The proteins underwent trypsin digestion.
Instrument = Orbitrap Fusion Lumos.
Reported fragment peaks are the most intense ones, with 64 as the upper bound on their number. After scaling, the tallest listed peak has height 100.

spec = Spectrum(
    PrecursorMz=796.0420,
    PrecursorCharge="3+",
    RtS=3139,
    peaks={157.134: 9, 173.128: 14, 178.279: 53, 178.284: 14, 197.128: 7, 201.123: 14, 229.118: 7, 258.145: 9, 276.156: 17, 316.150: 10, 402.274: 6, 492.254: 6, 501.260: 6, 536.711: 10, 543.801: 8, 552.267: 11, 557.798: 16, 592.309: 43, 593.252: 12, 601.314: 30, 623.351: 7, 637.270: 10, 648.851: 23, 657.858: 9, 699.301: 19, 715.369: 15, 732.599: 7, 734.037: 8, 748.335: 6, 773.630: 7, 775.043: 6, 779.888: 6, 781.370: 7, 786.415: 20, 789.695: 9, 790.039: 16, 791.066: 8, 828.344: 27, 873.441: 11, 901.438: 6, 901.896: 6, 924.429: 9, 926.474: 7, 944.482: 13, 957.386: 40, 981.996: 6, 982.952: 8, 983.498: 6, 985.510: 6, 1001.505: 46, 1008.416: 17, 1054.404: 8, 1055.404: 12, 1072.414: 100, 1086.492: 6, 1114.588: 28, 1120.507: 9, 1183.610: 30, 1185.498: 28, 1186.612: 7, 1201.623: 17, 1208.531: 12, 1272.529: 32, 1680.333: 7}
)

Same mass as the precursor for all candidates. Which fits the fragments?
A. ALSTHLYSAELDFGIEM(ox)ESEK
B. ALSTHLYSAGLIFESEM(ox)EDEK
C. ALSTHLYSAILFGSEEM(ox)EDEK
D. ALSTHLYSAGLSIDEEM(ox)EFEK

Chosen: D (ALSTHLYSAGLSIDEEM(ox)EFEK). Counting the matched b and y ions gives 7 for A, 11 for B, 6 for C and 24 for D.

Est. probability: 99%
Annotation:
- 157.134: a2
- 173.128: int(LS-CO)
- 201.123: int(LS)
- 229.118: int(ID)
- 258.145: y2-H2O
- 276.156: y2
- 316.150: int(SID)
- 492.254: b5-H2O
- 501.260: b10(2+)
- 536.711: y8(2+)
- 552.267: y4
- 557.798: b11(2+)
- 592.309: b12-H2O(2+)
- 593.252: y9(2+)
- 601.314: b12(2+)
- 623.351: b6
- 648.851: b13-H2O(2+)
- 657.858: b13(2+)
- 699.301: y5
- 715.369: b14(2+)
- 748.335: y13-H2O(2+)
- 779.888: b15(2+)
- 786.415: b7
- 790.039: precursor-H2O(3+)
- 828.344: y6
- 873.441: b8
- 926.474: b9-H2O
- 944.482: b9
- 957.386: y7
- 983.498: b10-H2O
- 1001.505: b10
- 1008.416: y8-CH4SO
- 1054.404: y8-H2O
- 1072.414: y8
- 1114.588: b11
- 1120.507: b20(2+)
- 1183.610: b12-H2O
- 1185.498: y9
- 1201.623: b12
- 1208.531: y10-CH4SO
- 1272.529: y10